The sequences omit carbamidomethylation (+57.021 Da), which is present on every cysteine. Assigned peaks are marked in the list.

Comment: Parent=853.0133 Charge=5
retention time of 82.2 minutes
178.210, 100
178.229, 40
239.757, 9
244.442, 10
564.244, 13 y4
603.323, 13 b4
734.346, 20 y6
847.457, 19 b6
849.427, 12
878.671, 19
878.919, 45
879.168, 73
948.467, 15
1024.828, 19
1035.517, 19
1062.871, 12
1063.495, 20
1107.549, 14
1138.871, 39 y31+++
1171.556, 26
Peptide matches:
#1 FNVK[GG]FPPMDNDSTFLHSTPERPGILSPATSEAVCQEK (60%)
Neutral mass: 4260.030 Da

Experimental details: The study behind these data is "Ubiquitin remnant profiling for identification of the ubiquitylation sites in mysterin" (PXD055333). Biological source: Homo sapiens. Experimental condition: strain: HEK293T; material: cells; extract: K-ε-GG ubiquitin remnant peptide enrichment. For digestion, trypsin was used. Instrument = Orbitrap Fusion Lumos; fragmentation = HCD.